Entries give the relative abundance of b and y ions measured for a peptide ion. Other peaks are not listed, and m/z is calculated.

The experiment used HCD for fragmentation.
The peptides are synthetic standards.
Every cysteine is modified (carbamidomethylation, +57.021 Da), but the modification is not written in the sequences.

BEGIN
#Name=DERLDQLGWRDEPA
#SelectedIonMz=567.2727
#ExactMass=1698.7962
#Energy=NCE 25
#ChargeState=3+
          mz    Abundance   annotation
--------------------------------------
     187.108          240           y2
     315.148           10        b5^2+
     379.177           80        b6^2+
     415.693           30        y7^2+
     435.719           40        b7^2+
     464.230           20        b8^2+
     472.235           10        y8^2+
     514.262           10           b4
     587.278           30           y5
     629.289           50           b5
     635.320           30       b10^2+
     692.834           40       b11^2+
     757.348          999           b6
     773.358           70           y6
     830.379          270           y7
     870.432           30           b7
     927.453           20           b8
     943.463           40           y8
END

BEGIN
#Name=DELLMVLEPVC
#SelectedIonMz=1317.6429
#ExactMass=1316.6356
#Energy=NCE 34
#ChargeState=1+
          mz    Abundance   annotation
--------------------------------------
     179.048          430           y1
     245.077          300           b2
     278.117          210           y2
     358.161          999           b3
     375.170          859           y3
     471.245          889           b4
     504.212           90           y4
     602.285          559           b5
     617.296           20           y5
     701.354          470           b6
     814.438           90           b7
     943.480           20           b8
END

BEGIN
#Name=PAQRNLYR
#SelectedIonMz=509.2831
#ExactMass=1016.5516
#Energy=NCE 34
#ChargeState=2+
          mz    Abundance   annotation
--------------------------------------
     169.097          230           b2
     175.119          999           y1
     284.154           60        b5^2+
     297.156           90           b3
     338.182          120           y2
     340.696          110        b6^2+
     361.209           30        y5^2+
     422.227           40        b7^2+
     425.238           80        y6^2+
     451.266           90           y3
     453.257          100           b4
     460.757          140        y7^2+
     565.309          230           y4
     567.300          130           b5
     680.384          250           b6
     843.447          370           b7
END